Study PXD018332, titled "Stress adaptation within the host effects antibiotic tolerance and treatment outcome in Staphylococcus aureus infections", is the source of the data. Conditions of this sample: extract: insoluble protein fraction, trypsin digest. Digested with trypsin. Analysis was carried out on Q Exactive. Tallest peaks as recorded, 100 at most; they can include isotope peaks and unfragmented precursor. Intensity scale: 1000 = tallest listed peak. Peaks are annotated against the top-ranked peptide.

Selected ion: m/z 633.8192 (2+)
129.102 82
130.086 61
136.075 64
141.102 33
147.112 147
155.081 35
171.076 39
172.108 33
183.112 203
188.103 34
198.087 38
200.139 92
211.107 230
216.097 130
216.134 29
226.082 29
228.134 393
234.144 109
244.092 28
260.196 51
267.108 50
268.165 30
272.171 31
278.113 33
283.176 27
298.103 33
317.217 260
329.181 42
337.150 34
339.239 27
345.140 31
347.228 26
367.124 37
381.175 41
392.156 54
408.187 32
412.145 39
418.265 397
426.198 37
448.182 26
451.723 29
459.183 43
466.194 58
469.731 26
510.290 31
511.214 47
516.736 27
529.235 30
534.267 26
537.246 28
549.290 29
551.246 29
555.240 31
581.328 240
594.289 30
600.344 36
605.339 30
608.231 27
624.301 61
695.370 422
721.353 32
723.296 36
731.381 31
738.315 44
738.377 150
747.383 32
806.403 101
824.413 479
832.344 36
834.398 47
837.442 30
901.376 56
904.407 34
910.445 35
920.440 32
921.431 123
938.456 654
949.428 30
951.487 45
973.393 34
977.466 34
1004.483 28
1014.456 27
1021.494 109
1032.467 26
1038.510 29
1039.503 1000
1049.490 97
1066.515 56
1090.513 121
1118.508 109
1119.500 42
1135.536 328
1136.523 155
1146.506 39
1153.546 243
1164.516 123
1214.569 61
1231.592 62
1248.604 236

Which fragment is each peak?
y1 +K at 147.112 | y2 +L at 260.196 | y3 +G at 317.217 | y4 +T at 418.265 | y5 +Y at 581.328 | y6 +N at 695.370 | y7 +E at 824.413 | y8 +N at 938.456 | y8²⁺ at 469.731 | y9 +T at 1039.503 | y10 +N at 1153.546 | b2 +LN at 228.134 | b3 +T at 329.181 | y1-H2O at 129.102 | y1-NH3 at 130.086 | y7-H2O at 806.403 | y8-H2O at 920.440 | y8-NH3 at 921.431 | y9-H2O at 1021.494 | y10-H2O at 1135.536 | y10-NH3 at 1136.523 | b2-NH3 at 211.107 | b4-NH3 at 426.198 | b5-NH3 at 555.240 | b7-NH3 at 832.344 | a2 at 200.139 | NT-CO internal at 188.103 | NT-H2O internal at 198.087 | NT internal at 216.097 | NE-H2O internal at 226.082 | NE internal at 244.092 | NY internal at 278.113 | TNE internal at 345.140 | NTNE internal at 459.183 | imm. Y at 136.075

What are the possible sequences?
LNTNENYTGLK (0.99)
Probably co-isolated: QADNVNNYLSK [z=2] - y2 at 234.144 | y3 at 347.228 | y4 at 510.290 | y6 at 738.377 | y7 at 837.442 | y8 at 951.487 | b9 at 1032.467 | y9 at 1066.515 | b10 at 1119.500